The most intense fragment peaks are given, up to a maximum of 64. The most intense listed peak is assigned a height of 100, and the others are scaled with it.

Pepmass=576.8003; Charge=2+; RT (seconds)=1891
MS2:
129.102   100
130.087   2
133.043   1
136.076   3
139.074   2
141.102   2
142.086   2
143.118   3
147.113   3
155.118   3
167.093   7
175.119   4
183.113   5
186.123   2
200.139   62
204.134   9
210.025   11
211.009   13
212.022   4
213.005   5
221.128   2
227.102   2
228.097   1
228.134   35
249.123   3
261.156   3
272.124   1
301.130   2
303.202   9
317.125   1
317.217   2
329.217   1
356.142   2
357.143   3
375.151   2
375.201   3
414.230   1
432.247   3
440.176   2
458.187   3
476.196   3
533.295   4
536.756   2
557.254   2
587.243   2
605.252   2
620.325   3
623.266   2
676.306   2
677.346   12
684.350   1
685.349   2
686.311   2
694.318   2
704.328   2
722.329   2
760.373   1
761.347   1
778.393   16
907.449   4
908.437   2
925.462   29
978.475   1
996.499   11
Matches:
- [+57.0215]-VAFTGSTEVGK [80%]
Marked peaks:
m/z 129.102: a1
m/z 200.139: a2
m/z 228.134: b2
m/z 925.462: y9
m/z 778.393: y8
m/z 677.346: y7
m/z 996.499: y10
m/z 204.134: y2
m/z 303.202: y3
m/z 533.295: y5
m/z 907.449: y9-H2O
m/z 432.247: y4
m/z 620.325: y6
m/z 375.201: b3
m/z 249.123: internal-FT
m/z 147.113: y1
m/z 130.087: y1-NH3
m/z 186.123: y2-H2O
m/z 221.128: internal-FT-CO
m/z 908.437: y9-NH3
m/z 375.151: internal-GSTE
m/z 414.230: y4-H2O

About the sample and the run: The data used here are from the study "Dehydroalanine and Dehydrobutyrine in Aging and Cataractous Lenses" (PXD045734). Organism of origin: Homo sapiens. Peptides were produced with trypsin as the protease. MS instrument: Q Exactive | fragmentation: HCD.